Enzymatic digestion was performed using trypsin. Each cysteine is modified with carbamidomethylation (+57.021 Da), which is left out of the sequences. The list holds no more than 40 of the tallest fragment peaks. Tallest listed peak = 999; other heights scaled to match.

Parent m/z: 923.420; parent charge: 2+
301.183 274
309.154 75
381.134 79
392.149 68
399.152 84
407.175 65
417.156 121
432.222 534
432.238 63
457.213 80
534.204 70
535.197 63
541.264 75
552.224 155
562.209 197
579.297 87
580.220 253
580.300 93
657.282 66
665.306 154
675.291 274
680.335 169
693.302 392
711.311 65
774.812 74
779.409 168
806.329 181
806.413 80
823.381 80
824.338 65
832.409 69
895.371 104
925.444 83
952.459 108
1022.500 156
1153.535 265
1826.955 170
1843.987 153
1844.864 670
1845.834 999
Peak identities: 301.183 y3, 432.222 y4, 579.297 y5, 680.335 y6, 779.409 y7, 1022.500 y10, 1153.535 y11, 823.381 y15(2+), 417.156 b4, 580.220 b5, 693.302 b6, 824.338 b7, 895.371 b8, 399.152 b4-18, 562.209 b5-18, 675.291 b6-18, 806.329 b7-18, 552.224 a5, 665.306 a6
Leading candidate: EATDYLMAN[Deamidated]GVTFMPGK
Confidence in the match: 95%
Calculated mass: 1844.8325 Da
Share of listed intensity explained: 53%
Cleavages seen: 11 of 16
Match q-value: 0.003
Residues the ladder does not order: E1-A2, T3-D4, N9-G10, P15-K17